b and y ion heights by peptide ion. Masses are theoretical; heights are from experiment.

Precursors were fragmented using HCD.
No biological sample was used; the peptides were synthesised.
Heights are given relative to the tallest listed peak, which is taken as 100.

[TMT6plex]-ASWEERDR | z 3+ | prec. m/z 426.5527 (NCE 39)
{175.1190, 100} y1+
{223.6271, 20} y3++
{288.1484, 41} y4++
{290.1459, 32} y2+
{301.2073, 39} b1+
{352.6697, 3} y5++
{388.2393, 68} b2+
{445.7094, 4} y6++
{489.2254, 14} y7++
{494.7561, 3} b6++
{552.2696, 6} b7++
{574.3187, 21} b3+
{703.3613, 14} b4+
{832.4039, 4} b5+
{890.4115, 1} y6+
{977.4435, 1} y7+

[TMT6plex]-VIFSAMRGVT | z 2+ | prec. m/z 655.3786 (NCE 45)
{120.0655, 7} y1+
{219.1339, 1} y2+
{329.2386, 100} b1+
{361.1867, 4} y7++
{432.2565, 5} y4+
{442.3227, 48} b2+
{517.8046, 9} b7++
{546.3153, 3} b8++
{563.2970, 3} y5+
{589.3911, 32} b3+
{634.3341, 4} y6+
{676.4232, 40} b4+
{721.3661, 11} y7+
{747.4603, 31} b5+
{868.4346, 9} y8+
{878.5007, 7} b6+
{981.5186, 11} y9+
{1091.6233, 6} b8+

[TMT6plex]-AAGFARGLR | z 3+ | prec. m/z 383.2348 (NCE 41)
{175.1190, 76} y1+
{251.1664, 2} y4++
{286.6850, 3} y5++
{288.2030, 7} y2+
{301.2073, 44} b1+
{345.2245, 33} y3+
{360.2192, 3} y6++
{372.2444, 48} b2+
{388.7299, 5} y7++
{402.2399, 9} b6++
{424.2485, 15} y8++
{429.2659, 100} b3+
{430.7506, 3} b7++
{572.3627, 2} y5+
{576.3343, 21} b4+
{647.3714, 6} b5+
{847.4897, 2} y8+

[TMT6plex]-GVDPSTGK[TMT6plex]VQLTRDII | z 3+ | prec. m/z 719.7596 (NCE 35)
{287.1917, 5} b1+
{386.2601, 5} b2+
{501.2870, 100} b3+
{516.3140, 2} y4+
{600.8531, 8} b8++
{617.3617, 3} y5+
{650.3873, 7} b9++
{657.9189, 2} y9++
{685.3718, 2} b5+
{686.4297, 3} y10++
{714.4166, 14} b10++
{730.4457, 3} y6+
{736.9536, 2} y11++
{770.9586, 5} b11++
{780.4695, 1} y12++
{821.4824, 3} b12++
{828.9959, 87} y13++
{858.5043, 3} y7+
{886.5094, 2} y14++
{957.5728, 2} y8+

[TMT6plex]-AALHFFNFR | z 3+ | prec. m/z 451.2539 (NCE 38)
{175.1190, 16} y1+
{301.2073, 24} b1+
{311.6974, 19} b4++
{322.1874, 7} y2+
{372.2444, 100} b2+
{385.2315, 3} b5++
{434.2166, 4} y6++
{436.2303, 11} y3+
{485.3285, 86} b3+
{583.2987, 26} y4+
{622.3874, 5} b4+
{730.3671, 26} y5+
{867.4260, 2} y6+

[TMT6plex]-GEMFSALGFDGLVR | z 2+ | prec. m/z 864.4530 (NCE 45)
{175.1190, 78} y1+
{274.1874, 9} y2+
{287.1917, 23} b1+
{387.2714, 3} y3+
{416.2343, 67} b2+
{444.2929, 100} y4+
{547.2748, 32} b3+
{559.3198, 3} y5+
{694.3431, 21} b4+
{781.3752, 23} b5+
{852.4123, 20} b6+
{876.4938, 1} y8+
{947.5309, 1} y9+
{965.4964, 5} b7+
{1022.5178, 5} b8+
{1034.5629, 1} y10+
{1181.6313, 1} y11+
{1284.6132, 1} b10+